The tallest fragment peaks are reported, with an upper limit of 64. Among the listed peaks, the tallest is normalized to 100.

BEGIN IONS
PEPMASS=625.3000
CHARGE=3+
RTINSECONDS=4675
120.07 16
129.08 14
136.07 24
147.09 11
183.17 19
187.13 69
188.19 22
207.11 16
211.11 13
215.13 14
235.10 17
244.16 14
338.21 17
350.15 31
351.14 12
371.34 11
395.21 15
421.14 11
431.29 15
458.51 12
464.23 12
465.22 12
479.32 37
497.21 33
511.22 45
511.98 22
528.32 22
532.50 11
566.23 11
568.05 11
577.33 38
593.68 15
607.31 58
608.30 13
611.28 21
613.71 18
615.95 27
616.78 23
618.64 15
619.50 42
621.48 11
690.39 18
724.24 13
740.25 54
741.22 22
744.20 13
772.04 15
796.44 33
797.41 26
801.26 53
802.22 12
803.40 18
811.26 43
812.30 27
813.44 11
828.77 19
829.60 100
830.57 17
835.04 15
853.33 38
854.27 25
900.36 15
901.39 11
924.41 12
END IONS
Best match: (+57.02)-APQQEELPLSSDM(+15.99)VEK
Probability correct: 0.45
Lower-ranked matches: APQQE(+57.02)ELPLSSDM(+15.99)VEK (prob. 0.05)
Positional isomers that this scan does not fully resolve.
Marked peaks, assuming the first:
740.25 b6
511.22 y9^2+
811.26 y7
853.33 b7
812.30 y7 isotope
854.27 b7 isotope
741.22 b6 isotope
611.28 b5
129.08 b1 or y1-H2O
724.24 y6
464.23 b4-H2O
924.41 y8
568.05 y10^2+
532.50 b9^2+
147.09 y1

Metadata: The protease here was trypsin. Frag. method: HCD. Fragment m/z values are accurate only to about 0.5.